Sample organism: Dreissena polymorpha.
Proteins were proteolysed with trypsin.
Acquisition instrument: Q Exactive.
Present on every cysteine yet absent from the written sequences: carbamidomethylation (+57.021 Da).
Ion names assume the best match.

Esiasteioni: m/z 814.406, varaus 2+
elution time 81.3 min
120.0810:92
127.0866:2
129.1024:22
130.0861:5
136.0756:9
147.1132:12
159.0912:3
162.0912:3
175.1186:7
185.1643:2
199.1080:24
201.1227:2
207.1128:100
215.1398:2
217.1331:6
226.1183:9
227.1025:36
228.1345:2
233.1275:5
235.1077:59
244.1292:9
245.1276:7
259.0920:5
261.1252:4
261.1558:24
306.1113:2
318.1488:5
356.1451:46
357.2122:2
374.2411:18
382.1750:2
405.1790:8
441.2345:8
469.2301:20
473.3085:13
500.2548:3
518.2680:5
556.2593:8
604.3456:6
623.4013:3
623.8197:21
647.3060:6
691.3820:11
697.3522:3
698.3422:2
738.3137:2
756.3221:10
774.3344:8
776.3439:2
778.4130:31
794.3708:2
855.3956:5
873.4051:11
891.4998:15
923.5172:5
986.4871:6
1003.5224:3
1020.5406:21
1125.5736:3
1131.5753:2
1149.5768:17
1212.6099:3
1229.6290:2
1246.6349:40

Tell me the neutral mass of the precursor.
Taking the proton mass 1.00728 off the m/z and then multiplying by 2 gives 1626.797 Da.

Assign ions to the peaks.
a(2): 207.1128
imm(F): 120.0810
b(2): 235.1077
int. PEE: 356.1451
y(11): 1246.6349
int. PE: 227.1025
y(7): 778.4130
y(2): 261.1558
int. PE-CO: 199.1080
y(1)-H2O: 129.1024
y(9): 1020.5406
y(11) 2+: 623.8197
int. PEEI: 469.2301
y(3): 374.2411
y(10): 1149.5768
y(8): 891.4998
y(4): 473.3085
y(1): 147.1132
y(6): 691.3820
y(2)-NH3: 244.1292
int. PEEIS: 556.2593
int. SSMV: 405.1790
int. FP: 245.1276
y(5): 604.3456
int. FP-CO: 217.1331
y(1)-NH3: 130.0861
int. EE: 259.0920
int. SMV: 318.1488
y(12) 2+: 697.3522
y(9)-NH3: 1003.5224
y(10)-H2O: 1131.5753
int. IS: 201.1227
int. SSM: 306.1113
int. LN: 228.1345
y(3)-NH3: 357.2122
b(3): 382.1750

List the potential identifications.
SFFPEEISSMVLNK
Confidence: firm

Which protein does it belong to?
Heat shock protein 70 (DPMN_076441, A0A9D3YM93), residues 113 to 126.